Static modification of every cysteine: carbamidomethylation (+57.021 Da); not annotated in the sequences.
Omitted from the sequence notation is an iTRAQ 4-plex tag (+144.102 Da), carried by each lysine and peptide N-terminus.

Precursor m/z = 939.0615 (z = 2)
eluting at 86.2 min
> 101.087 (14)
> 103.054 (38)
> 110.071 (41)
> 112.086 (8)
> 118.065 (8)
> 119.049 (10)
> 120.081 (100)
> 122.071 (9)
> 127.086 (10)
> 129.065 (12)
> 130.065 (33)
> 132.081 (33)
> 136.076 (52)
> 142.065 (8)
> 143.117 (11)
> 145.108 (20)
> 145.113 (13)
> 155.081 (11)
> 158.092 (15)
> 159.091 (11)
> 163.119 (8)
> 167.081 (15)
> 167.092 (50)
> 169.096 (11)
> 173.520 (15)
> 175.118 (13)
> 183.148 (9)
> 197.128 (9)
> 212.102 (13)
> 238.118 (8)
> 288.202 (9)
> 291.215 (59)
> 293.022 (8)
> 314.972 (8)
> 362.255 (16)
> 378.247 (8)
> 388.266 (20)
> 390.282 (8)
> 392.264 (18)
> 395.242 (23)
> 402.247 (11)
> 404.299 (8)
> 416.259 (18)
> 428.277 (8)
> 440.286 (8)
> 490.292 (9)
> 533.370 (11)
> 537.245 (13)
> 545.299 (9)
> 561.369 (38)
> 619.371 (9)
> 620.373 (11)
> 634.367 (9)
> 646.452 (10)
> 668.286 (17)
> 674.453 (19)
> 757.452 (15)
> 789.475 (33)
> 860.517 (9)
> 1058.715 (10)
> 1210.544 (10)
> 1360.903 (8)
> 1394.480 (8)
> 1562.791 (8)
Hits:
#1 SGKLDAFLVLEQLR 99%
Modifications: only the fixed ones
Elemental formula: C80[13C]6H145N21[15N]2O23
Calculated monoisotopic mass: 1876.1026 Da
Share of listed intensity explained: 29%
Backbone bonds with an ion: 9 of 13
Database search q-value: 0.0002
From protein: Myosin-11 (MYH11, P35749)
Protein positions: 687-700
Protein's organism: Homo sapiens
Order taken from the database: S1-K3, F7-L8, V9-L10
Assignments: y1 (175.118) | y2 (288.202) | y3 (416.259) | y4 (545.299) | y6 (757.452) | b3 (561.369) | b4 (674.453) | b5 (789.475) | b6 (860.517) | y1-NH3 (158.092) | a3 (533.370) | immonium R-NH3 (112.086) | immonium F (120.081) | intact tag (145.108)

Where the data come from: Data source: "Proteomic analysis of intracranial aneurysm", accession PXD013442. Taxon: Homo sapiens. Sample details: material: brain vessel tissue; groups in itraq mix: control and three intracranial aneurysm subgroups (pooled). Proteins were cut into peptides with trypsin. The fragmentation method was HCD, and the measurements were made on LTQ Orbitrap.